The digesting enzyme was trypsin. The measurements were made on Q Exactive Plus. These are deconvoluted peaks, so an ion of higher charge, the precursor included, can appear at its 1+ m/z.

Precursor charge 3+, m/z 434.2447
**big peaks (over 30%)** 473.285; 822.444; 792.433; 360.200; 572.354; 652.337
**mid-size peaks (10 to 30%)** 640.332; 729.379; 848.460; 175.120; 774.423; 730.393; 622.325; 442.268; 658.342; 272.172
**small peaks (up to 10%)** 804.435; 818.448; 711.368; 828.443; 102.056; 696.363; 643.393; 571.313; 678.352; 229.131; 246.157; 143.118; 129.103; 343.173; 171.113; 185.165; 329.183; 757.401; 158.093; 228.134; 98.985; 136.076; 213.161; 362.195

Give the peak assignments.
{"175.12": "y1 +R", "246.16": "y2 +A", "360.20": "y3 +N", "473.29": "y4 +L", "572.35": "y5 +V", "643.39": "y6 +A", "329.18": "b3 +KAE", "442.27": "b4 +L", "571.31": "b5 +E", "658.34": "b6 +S", "729.38": "b7 +A", "828.44": "b8 +V", "158.09": "y1-NH3", "229.13": "y2-NH3", "343.17": "y3-NH3", "640.33": "b6-H2O", "711.37": "b7-H2O", "143.12": "internal-AV-CO", "171.11": "internal-AV", "185.17": "internal-VL-CO", "213.16": "internal-VL", "228.13": "internal-LN", "102.06": "Imm-E"}

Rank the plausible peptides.
KAELESAVLNAR
Match probability: 99%